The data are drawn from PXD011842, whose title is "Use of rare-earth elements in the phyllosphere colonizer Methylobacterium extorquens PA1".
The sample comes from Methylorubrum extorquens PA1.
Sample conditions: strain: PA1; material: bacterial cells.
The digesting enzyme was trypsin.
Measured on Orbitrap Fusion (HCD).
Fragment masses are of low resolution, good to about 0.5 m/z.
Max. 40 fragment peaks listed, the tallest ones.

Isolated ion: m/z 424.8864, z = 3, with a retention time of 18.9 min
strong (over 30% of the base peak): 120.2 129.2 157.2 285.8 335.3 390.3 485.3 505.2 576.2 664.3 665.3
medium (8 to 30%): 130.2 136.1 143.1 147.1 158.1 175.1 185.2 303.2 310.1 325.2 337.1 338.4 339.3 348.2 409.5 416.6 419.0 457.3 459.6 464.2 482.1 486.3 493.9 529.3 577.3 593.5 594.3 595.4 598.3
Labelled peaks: 175.1 [y_1 +R], 303.2 [y_3 +GA], 390.3 [y_4 +S], 505.2 [y_5 +D], 576.2 [y_6 +A], 338.4 [y_7(2+) +V], 348.2 [b_3 +[Gln->pyro-Glu]-QVH], 485.3 [b_4 +H], 598.3 [b_5 +I], 157.2 [y_1-H2O], 457.3 [a_4], 419.0 [p-H2O(3+)], 486.3 [b_4 M+1], 577.3 [y_6 M+1]
Top hit: [Gln->pyro-Glu]-QVHHIVADSGAR (0.99)
Modifications: cyclisation to pyroglutamate on the N-terminus
Molecular formula: C54H85N19O17
Precursor error: +0.2 ppm
Bonds covered: 8 of 11
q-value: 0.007
Observed mass: 1271.637 Da